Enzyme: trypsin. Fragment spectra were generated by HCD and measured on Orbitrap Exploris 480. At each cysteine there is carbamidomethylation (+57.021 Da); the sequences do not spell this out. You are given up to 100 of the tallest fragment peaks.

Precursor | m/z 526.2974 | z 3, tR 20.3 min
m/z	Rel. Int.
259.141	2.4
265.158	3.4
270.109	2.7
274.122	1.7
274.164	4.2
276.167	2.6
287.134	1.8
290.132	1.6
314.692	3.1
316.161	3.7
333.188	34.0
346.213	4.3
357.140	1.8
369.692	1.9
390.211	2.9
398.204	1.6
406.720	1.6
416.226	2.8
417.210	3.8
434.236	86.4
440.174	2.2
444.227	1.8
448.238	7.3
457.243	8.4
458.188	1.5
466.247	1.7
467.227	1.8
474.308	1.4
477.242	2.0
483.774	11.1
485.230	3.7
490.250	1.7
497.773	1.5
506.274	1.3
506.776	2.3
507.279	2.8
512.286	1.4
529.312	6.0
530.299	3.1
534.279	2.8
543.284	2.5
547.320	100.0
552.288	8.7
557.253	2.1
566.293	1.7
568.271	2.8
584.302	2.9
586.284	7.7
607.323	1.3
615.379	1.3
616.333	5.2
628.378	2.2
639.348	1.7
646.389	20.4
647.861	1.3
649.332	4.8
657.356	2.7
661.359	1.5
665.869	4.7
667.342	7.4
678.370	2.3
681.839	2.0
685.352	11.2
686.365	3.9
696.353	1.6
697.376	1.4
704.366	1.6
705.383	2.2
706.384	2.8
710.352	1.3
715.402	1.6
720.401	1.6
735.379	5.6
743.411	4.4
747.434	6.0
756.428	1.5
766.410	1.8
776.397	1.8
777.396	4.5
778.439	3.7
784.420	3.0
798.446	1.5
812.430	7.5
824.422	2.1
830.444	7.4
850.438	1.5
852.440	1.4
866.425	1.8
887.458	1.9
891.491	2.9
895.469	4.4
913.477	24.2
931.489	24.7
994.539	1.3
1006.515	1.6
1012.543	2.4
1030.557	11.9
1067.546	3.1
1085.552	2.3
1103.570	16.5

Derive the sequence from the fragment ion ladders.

A neutral mass of 1575.870 Da follows from the precursor at m/z 526.2974 with charge 3+.

y ladder from the C-terminus, baseline water + proton = 19.018:
y2 276.167: +257.149 = a gap, perhaps E + K, or R + T
y3 333.188: +57.021 = G
y4 434.236: +101.048 = T
y5 547.320: +113.084 = L/I
y6 646.389: +99.069 = V
y7 747.434: +101.045 = T
y9 891.491: +144.057 = a gap, perhaps G + S
y10 1006.515: +115.024 = D
y11 1103.570: +97.055 = P
Delta (MH+ - last y): 473.31 = an unassigned stretch

Start at 1.007 (a proton) and follow the b series from the N-terminus:
b? 346.213: +345.206 = an unassigned stretch
b? 474.308: +128.095 = K
b? 743.411: +269.103 = an unassigned stretch
b? 830.444: +87.033 = S
b? 931.489: +101.045 = T
b? 1030.557: +99.068 = V

The complement of y 891.491 lies 57.02 from b 743.411: G

That gives <gap 345.206>KPDGSTVLTG<gap 257.149>; these steps do not settle the rest. I and L are not distinguished.

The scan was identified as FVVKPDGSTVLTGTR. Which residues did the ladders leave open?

FVV weighs 345.205, for the gap of 345.206.
TR weighs 257.149, for the gap of 257.149.
The whole peptide comes to 1575.862 Da, against 1575.870 measured.

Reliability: 0.90
Assignments:
- 547.32: y5
- 434.24: y4
- 333.19: y3
- 931.49: b9
- 913.48: b9-H2O
- 646.39: y6
- 1103.57: y11
- 1030.56: b10
- 552.29: y11²⁺
- 457.24: b9-H2O²⁺
- 812.43: b8-H2O
- 830.44: b8
- 747.43: y7
- 529.31: y5-H2O
- 616.33: y12²⁺
- 665.87: y13²⁺
- 743.41: b7
- 346.21: b3
- 274.16: y5²⁺
- 417.21: y4-NH3
- 316.16: y3-NH3
- 265.16: y5-H2O²⁺
- 530.30: y5-NH3
- 314.69: y6-H2O²⁺
- 891.49: y9
- 507.28: b10-H2O²⁺+i
- 416.23: y4-H2O
- 657.36: y13-NH3²⁺
- 270.11: int PDG
- 276.17: y2
- 543.28: y11-H2O²⁺
- 259.14: y2-NH3
- 1012.54: b10-H2O
- 1085.55: y11-H2O
- 506.78: b10-H2O²⁺
- 628.38: y6-H2O
- 557.25: int PDGSTV
- 357.14: int PDGS
- 466.25: b9²⁺
- 1006.52: y10
- 406.72: b8-H2O²⁺
- 398.20: int KPDG
- 715.40: y14²⁺
- 458.19: int PDGST
- 474.31: b4